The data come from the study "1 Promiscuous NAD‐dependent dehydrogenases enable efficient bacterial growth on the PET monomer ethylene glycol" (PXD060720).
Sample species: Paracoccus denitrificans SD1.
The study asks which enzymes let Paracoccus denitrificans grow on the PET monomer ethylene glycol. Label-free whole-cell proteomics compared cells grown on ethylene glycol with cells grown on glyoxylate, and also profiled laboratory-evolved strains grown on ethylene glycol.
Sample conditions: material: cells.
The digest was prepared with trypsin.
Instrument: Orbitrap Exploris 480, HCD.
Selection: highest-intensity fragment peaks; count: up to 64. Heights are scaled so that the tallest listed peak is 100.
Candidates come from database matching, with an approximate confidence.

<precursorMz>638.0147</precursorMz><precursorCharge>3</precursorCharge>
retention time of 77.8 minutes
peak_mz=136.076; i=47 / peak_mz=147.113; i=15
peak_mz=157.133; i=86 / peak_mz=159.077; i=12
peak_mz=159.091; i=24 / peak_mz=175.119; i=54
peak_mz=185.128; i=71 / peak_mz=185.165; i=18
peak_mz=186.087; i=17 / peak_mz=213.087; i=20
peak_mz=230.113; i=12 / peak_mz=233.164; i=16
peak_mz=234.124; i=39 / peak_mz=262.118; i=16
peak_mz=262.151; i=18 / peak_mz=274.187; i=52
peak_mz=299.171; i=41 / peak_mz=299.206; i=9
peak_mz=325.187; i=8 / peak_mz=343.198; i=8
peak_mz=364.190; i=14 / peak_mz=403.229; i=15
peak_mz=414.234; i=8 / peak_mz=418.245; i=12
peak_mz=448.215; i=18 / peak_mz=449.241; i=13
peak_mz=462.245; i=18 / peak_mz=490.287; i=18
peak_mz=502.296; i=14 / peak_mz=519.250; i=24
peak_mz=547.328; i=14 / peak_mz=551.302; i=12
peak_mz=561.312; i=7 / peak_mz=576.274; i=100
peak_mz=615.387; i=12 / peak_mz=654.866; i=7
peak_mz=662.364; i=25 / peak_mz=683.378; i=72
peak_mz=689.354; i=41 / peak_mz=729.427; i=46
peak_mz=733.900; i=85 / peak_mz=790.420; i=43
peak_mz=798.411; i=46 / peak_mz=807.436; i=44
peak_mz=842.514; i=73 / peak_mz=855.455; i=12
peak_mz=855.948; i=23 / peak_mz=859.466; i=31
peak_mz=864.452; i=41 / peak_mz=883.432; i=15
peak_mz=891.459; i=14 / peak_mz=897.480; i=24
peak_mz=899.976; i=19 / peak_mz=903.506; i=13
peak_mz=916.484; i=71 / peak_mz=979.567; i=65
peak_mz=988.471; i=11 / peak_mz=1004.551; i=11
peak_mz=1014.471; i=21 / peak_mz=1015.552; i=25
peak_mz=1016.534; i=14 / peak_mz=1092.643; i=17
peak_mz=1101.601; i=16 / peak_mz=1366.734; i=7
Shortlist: {"LANFTGSELHLNIVEVR": "99%"}
Chemical formula: C85H138N24O26; Explained intensity: 53%; Backbone bonds with an ion: 15 of 16; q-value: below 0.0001; Species: Paracoccus denitrificans; Residues the ladder does not order: S7-E8
Annotation:
| m/z | ion |
|---|---|
| 175.119 | y1 |
| 274.187 | y2 |
| 403.229 | y3 |
| 502.296 | y4 |
| 615.387 | y5 |
| 729.427 | y6 |
| 842.514 | y7 |
| 979.567 | y8 |
| 490.287 | y8^2 |
| 1092.643 | y9 |
| 654.866 | y11^2 |
| 683.378 | y12^2 |
| 733.900 | y13^2 |
| 807.436 | y14^2 |
| 864.452 | y15^2 |
| 899.976 | y16^2 |
| 185.128 | b2 |
| 299.171 | b3 |
| 855.455 | y15-H2O^2 |
| 855.948 | y15-NH3^2 |
| 891.459 | y16-NH3^2 |
| 157.133 | a2 |
| 159.077 | int(TG) |
| 186.087 | int(AN) |
| 234.124 | int(NF-CO) |
| 262.118 | int(NF) |